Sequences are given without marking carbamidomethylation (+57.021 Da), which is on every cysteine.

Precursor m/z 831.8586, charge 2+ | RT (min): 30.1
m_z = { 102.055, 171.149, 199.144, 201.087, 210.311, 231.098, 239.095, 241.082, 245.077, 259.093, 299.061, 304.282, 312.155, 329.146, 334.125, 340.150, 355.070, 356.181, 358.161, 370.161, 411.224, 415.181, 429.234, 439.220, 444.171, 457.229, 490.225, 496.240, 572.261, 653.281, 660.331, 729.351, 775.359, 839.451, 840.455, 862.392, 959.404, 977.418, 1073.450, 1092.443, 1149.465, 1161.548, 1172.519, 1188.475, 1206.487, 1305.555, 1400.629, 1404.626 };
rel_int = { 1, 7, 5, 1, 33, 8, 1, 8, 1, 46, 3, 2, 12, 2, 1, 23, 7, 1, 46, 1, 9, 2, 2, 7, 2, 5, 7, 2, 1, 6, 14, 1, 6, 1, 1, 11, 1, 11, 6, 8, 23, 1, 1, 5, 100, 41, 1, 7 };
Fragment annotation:
m/z 334.125: y3
m/z 490.225: y4
m/z 660.331: y6
m/z 775.359: y7
m/z 862.392: y8
m/z 977.418: y9
m/z 1092.443: y10
m/z 1149.465: y11
m/z 1206.487: y12
m/z 1305.555: y13
m/z 653.281: y13++
m/z 1404.626: y14
m/z 259.093: b2
m/z 358.161: b3
m/z 457.229: b4
m/z 1400.629: b14
m/z 245.077: y2-H2O
m/z 959.404: y9-H2O
m/z 1188.475: y12-H2O
m/z 241.082: b2-H2O
m/z 340.150: b3-H2O
m/z 439.220: b4-H2O
m/z 496.240: b5-H2O
m/z 102.055: a1
m/z 231.098: a2
m/z 429.234: a4
m/z 171.149: VV-CO internal
m/z 199.144: VV internal
m/z 201.087: AE internal
m/z 329.146: VGGD internal
Interpretation: EEVVGGDDSDGLRAED
Estimated confidence: almost certain
Monoisotopic mass: 1661.7017 Da; Precursor error: +0.6 ppm; Explained intensity: 83%; From protein: Transcriptional repressor protein YY1 (YY1, P25490); Location: 110-125; Order taken from the database: G11-L12, E15-D16

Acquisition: Sample source (organism): Homo sapiens. Conditions of this sample: strain: U2OS; material: cells; extract: SUMO-modified peptides enriched; method: Q Exactive HF, fractionated; fraction: fraction 3. The spectra were recorded with HCD fragmentation.